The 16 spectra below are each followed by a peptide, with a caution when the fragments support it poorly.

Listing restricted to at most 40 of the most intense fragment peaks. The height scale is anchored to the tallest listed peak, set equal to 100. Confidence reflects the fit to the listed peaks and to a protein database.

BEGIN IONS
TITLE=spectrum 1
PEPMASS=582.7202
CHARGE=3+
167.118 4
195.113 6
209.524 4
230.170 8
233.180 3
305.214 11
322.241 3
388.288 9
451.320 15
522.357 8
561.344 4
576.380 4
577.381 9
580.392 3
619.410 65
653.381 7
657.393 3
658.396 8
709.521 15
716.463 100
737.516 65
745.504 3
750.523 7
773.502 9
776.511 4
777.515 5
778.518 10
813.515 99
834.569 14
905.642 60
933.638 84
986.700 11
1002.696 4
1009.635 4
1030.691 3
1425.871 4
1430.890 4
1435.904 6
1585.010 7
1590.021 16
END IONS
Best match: [+304.2071]-K[+304.2071]PVPPPAK[+304.2071], probability 98%
Fragment ions:
* 167.118 = internal-PP-CO
* 195.113 = internal-PP
* 305.214 = tag ion
* 451.320 = y1
* 522.357 = y2
* 619.410 = y3
* 709.521 = a1
* 716.463 = y4
* 737.516 = b1
* 813.515 = y5
* 834.569 = b2
* 905.642 = a3
* 933.638 = b3
* 1002.696 = a4
* 1009.635 = y7
* 1030.691 = b4

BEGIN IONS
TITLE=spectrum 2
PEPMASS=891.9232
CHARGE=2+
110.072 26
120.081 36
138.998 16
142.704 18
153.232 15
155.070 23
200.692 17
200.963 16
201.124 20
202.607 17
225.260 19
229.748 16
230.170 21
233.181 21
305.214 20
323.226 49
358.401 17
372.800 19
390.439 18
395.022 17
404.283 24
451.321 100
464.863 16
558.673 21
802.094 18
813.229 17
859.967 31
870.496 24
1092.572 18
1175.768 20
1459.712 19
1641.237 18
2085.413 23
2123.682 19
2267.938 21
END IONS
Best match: none found

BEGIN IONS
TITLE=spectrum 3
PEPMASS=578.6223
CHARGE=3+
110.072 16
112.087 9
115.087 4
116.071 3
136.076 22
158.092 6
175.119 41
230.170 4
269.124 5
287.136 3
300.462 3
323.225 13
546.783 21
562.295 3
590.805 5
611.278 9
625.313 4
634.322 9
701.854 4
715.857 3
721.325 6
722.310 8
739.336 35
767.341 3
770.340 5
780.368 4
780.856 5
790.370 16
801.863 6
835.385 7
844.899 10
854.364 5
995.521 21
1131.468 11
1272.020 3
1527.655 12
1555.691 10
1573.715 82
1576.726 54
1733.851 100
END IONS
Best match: no reliable match

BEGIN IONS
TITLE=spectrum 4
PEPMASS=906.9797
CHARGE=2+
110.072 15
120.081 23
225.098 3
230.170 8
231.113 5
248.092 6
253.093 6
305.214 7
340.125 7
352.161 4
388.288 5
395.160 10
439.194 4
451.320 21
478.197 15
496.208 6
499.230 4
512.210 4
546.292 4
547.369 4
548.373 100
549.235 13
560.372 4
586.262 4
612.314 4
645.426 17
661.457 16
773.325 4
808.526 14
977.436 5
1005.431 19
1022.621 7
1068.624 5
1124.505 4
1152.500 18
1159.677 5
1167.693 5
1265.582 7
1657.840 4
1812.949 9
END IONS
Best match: no confident match

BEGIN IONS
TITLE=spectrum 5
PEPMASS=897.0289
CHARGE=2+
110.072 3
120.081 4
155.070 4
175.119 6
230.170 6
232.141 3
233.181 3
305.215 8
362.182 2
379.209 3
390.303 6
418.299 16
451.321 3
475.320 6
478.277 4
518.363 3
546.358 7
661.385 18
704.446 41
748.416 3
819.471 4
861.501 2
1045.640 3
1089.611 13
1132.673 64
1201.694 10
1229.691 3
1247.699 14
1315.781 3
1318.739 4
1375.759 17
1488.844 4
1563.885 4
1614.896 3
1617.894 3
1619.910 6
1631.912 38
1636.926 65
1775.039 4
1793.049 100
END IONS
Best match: [+304.2071]-LNESLTSHK[+304.2071]R, probability 75%
Fragment ions:
* 110.072 = imm. H
* 175.119 = y1
* 305.215 = tag ion
* 390.303 = a1
* 418.299 = b1
* 661.385 = b3
* 748.416 = b4
* 861.501 = b5
* 1045.640 = y6
* 1132.673 = y7
* 1375.759 = y9
* 1793.049 = precursor

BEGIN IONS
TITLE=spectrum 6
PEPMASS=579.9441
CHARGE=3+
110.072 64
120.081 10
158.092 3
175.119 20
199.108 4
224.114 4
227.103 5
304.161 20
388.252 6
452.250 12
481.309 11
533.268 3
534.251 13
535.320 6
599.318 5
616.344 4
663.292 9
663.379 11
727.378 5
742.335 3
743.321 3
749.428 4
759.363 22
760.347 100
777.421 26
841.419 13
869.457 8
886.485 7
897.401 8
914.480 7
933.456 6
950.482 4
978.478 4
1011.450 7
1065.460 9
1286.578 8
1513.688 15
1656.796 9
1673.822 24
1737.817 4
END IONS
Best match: unknown

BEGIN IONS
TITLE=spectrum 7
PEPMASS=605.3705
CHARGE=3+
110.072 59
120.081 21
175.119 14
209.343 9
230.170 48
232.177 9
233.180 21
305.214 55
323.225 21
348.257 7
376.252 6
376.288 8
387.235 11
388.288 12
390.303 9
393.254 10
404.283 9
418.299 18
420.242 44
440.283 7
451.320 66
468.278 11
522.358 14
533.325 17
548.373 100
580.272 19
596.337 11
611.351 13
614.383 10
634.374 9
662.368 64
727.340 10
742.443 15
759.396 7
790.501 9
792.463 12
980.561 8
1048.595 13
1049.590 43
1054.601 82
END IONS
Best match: no reliable match

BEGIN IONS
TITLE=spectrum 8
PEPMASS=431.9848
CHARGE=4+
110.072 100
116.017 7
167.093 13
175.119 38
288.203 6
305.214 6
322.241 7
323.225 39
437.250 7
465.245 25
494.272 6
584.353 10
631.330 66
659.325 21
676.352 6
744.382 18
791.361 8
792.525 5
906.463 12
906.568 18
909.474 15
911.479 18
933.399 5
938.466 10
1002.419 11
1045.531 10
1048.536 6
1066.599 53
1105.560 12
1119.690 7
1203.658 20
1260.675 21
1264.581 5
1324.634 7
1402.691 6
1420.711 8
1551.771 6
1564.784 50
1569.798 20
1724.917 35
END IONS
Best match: no confident match

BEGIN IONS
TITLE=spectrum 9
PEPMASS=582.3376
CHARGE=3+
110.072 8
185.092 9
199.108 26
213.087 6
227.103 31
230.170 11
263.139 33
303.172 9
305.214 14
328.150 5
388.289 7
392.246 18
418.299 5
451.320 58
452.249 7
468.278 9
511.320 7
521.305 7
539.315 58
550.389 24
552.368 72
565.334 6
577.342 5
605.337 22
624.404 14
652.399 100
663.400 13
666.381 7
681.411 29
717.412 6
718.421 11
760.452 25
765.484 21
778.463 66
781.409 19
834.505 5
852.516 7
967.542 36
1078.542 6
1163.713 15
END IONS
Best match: [+304.2071]-SFLLSDPETK[+304.2071], probability 99%
Fragment ions:
* 185.092 = internal-DP-CO
* 199.108 = internal-PE-CO
* 213.087 = internal-DP
* 227.103 = internal-PE
* 305.214 = tag ion
* 328.150 = internal-PET
* 392.246 = b1
* 451.320 = y1
* 511.320 = a2
* 521.305 = b2-H2O
* 539.315 = b2
* 552.368 = y2
* 624.404 = a3
* 652.399 = b3
* 663.400 = y3-H2O
* 681.411 = y3
* 760.452 = y4-H2O
* 765.484 = b4
* 778.463 = y4
* 834.505 = b5-H2O
* 852.516 = b5
* 967.542 = b6

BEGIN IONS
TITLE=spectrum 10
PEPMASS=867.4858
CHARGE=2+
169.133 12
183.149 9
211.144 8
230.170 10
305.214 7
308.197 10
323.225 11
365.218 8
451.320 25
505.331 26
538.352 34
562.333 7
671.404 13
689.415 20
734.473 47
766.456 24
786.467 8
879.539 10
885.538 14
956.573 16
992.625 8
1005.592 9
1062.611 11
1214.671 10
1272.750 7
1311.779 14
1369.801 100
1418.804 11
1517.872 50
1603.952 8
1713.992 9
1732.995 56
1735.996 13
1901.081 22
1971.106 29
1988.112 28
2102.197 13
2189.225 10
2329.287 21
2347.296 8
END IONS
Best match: no reliable match

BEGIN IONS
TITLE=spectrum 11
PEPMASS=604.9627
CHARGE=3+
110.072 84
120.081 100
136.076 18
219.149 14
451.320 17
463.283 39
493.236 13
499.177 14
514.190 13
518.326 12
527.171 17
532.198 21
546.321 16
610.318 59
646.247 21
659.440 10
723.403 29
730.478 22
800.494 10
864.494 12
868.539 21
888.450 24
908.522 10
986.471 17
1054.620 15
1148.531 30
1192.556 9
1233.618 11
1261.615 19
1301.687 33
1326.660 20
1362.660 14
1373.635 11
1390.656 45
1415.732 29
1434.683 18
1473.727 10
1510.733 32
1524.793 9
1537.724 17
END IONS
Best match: no confident match

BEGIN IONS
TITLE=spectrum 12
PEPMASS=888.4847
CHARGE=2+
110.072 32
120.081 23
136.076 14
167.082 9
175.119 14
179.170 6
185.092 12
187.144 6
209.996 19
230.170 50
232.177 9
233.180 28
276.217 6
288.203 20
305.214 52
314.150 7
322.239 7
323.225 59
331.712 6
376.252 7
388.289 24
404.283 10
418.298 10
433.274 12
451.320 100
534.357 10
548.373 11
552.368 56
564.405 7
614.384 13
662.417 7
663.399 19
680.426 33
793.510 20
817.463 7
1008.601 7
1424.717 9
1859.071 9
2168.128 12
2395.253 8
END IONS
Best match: no peptide assigned

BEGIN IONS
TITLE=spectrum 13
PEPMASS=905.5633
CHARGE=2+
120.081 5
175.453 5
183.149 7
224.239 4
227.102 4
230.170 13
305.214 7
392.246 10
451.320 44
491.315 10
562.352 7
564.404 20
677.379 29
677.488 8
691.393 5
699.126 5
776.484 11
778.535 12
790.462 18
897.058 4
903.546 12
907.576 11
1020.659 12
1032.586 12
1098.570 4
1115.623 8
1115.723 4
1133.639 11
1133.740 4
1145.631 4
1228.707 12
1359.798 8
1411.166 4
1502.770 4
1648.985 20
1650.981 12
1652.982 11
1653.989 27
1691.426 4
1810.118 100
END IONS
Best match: [+304.2071]-IMQRAQTLLK[+304.2071], probability 85%
Fragment ions:
* 305.214 = tag ion
* 451.320 = y1
* 564.404 = y2
* 677.488 = y3
* 778.535 = y4
* 897.058 = precursor-NH3^2
* 1032.586 = b6
* 1115.623 = b7-H2O
* 1115.723 = y7-H2O
* 1133.639 = b7
* 1133.740 = y7
* 1228.707 = b8-H2O
* 1359.798 = b9
* 1810.118 = precursor

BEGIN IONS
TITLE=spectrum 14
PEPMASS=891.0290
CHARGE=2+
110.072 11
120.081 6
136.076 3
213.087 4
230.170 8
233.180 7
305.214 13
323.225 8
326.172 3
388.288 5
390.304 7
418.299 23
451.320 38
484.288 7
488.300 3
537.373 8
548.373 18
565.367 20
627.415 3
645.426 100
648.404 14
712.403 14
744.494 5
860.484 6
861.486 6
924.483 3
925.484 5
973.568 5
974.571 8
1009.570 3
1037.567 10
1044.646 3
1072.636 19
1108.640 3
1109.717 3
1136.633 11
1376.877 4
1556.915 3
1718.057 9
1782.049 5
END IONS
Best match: none found

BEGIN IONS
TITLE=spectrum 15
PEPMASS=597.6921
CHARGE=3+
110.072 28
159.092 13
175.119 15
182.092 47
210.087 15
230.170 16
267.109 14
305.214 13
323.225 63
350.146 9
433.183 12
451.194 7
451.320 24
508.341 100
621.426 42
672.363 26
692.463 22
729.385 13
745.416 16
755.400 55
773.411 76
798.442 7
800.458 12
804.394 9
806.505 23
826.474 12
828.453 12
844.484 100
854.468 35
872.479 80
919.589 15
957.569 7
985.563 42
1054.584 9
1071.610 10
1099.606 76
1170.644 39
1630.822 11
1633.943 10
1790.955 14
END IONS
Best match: not identified

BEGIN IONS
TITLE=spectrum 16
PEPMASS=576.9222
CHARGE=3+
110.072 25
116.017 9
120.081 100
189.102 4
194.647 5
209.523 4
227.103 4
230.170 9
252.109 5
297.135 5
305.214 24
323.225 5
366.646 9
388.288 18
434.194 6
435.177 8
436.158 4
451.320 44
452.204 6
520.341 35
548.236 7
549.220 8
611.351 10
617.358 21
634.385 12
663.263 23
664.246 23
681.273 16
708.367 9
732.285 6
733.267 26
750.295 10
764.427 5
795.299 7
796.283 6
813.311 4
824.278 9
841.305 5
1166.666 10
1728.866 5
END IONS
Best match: unknown

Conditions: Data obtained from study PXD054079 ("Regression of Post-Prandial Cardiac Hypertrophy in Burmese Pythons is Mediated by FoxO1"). The sample material stems from Python bivittatus. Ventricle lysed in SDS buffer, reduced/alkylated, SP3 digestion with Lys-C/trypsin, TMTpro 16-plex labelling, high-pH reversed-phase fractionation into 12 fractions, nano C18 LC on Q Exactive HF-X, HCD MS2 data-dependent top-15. For digestion, trypsin was used. Source instrument: Q Exactive HF-X. Fragment peaks have been charge-reduced to 1+ wherever their charge could be determined.